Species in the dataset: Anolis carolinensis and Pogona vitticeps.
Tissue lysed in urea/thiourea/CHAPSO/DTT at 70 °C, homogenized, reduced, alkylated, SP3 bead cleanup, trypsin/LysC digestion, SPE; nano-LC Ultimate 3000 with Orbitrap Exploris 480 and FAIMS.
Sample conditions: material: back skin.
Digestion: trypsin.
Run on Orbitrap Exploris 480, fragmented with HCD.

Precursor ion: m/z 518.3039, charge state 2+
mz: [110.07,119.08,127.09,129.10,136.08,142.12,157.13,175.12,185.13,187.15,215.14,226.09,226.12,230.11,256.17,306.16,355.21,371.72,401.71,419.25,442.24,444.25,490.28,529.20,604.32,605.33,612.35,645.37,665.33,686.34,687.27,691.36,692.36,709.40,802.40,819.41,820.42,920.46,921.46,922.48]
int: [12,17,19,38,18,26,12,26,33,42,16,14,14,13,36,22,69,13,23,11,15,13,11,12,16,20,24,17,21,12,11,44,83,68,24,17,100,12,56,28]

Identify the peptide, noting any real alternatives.
1. LAAAPPAPTAR | near certain

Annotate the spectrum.
175.12 y1 | 444.25 y4 | 612.35 y6 | 709.40 y7 | 355.21 y7++ | 185.13 b2 | 256.17 b3 | 692.36 y7-NH3 | 157.13 a2

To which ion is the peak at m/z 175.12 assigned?
m/z 175.12: y1, the last residue (R), charge 1+.

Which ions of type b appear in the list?
b2 and b3.